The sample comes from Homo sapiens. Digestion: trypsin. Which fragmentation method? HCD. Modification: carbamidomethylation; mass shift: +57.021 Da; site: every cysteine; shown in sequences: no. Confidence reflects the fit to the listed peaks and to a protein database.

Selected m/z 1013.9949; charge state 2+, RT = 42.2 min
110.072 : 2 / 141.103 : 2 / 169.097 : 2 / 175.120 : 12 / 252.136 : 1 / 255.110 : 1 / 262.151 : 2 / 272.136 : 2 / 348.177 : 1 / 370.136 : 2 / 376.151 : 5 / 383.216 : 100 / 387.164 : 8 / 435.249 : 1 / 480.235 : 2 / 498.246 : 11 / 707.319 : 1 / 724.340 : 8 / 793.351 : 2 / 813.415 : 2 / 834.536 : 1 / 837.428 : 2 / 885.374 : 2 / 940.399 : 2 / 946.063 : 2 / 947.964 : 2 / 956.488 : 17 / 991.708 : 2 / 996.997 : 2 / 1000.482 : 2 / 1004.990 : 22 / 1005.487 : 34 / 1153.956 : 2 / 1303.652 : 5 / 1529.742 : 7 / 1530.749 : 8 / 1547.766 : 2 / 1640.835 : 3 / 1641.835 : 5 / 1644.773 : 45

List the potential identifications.
DRDWINQVYLPEN[Deamidated]HAR
Conf.: 0.99
Alternatives: -

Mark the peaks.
[(110.07, "imm(H)"), (175.12, "y1"), (255.11, "b2-NH3"), (272.14, "b2"), (370.14, "b3-NH3"), (383.22, "y3"), (387.16, "b3"), (480.24, "y4-H2O"), (498.25, "y4"), (707.32, "y6-NH3"), (724.34, "y6"), (837.43, "y7"), (947.96, "y15-NH3²⁺"), (956.49, "y15²⁺"), (1000.48, "y8"), (1004.99, "prec-H2O²⁺"), (1005.49, "prec-NH3²⁺"), (1303.65, "b10"), (1529.74, "b12"), (1530.75, "b12 isotope"), (1640.84, "y13"), (1641.84, "y13 isotope"), (1644.77, "b13")]

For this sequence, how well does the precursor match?
By calculation the m/z is 1013.9901, which means an error of +4.7 ppm.

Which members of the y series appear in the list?
y1, y3, y4, y6, y7, y8, y13 and y15.

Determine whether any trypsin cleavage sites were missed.
1 missed: after R2.

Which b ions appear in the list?
b2, b3, b10, b12 and b13.